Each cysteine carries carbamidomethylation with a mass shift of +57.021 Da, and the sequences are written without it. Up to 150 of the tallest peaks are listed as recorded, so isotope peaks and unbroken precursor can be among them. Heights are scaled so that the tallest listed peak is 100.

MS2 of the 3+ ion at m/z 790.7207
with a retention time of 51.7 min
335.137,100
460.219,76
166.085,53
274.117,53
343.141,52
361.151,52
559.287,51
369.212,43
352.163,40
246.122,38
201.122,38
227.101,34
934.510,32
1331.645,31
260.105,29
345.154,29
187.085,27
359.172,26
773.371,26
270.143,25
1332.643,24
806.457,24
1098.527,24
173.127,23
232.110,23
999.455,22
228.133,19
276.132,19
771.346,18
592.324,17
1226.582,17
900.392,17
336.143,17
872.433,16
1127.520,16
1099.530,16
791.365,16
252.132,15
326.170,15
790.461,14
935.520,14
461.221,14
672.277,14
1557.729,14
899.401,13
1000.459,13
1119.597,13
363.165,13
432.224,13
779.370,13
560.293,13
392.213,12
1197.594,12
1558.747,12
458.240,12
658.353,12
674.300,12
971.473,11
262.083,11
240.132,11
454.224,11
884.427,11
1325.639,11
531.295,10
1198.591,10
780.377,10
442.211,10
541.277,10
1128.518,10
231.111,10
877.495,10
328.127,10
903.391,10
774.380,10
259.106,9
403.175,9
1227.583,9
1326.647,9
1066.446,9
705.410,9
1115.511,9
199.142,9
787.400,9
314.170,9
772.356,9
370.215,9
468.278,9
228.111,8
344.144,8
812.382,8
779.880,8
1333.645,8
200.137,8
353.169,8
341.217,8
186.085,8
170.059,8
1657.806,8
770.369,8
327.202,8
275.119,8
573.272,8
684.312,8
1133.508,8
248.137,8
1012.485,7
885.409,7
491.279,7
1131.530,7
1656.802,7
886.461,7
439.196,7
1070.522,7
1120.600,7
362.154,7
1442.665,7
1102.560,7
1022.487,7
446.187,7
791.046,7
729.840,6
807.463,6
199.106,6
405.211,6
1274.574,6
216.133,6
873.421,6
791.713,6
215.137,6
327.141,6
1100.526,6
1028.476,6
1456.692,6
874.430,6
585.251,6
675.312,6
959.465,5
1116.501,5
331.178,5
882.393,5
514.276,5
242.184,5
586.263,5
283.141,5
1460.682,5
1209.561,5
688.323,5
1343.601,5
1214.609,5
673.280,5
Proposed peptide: VTCVVVDISKDDPEVQFSWF
Assignment confidence: secure, 99%
Modified residues: only the fixed ones; Calculated mass: 2369.1249 Da; Matched intensity: 36%; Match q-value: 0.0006; Precursor neutral mass: 2369.140 Da; Order not fixed by the main ion series: V1-T2, D7-I8, S9-D12, P13-E14
Assigned peaks: 166.085 is y1 | 173.127 is a2 | 201.122 is b2 | 314.170 is int VVD | 326.170 is int PEV | 343.141 is b3-H2O | 344.144 is b3-H2O M+1 | 345.154 is int QFS-H2O | 352.163 is y2 | 353.169 is y2 M+1 | 359.172 is int CVV | 361.151 is b3 | 362.154 is b3 M+1 | 363.165 is int QFS | 432.224 is a4 | 439.196 is y3 | 442.211 is b4-H2O | 446.187 is int SKDD | 454.224 is int PEVQ | 458.240 is int CVVV | 460.219 is b4 | 461.221 is b4 M+1 | 531.295 is a5 | 541.277 is b5-H2O | 559.287 is b5 | 560.293 is b5 M+1 | 586.263 is y4 | 658.353 is b6 | 688.323 is int PEVQFS | 770.369 is b14-H2O²⁺ | 779.370 is b14²⁺ | 884.427 is b16-NH3²⁺ | 886.461 is b8 | 1127.520 is y19-NH3²⁺ | 1331.645 is b12 | 1332.643 is b12 M+1 | 1333.645 is b12 M+2 | 1557.729 is b14 | 1656.802 is b15 | 1657.806 is b15 M+1

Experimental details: The enzyme used for digestion was trypsin. Setup: Q Exactive, HCD.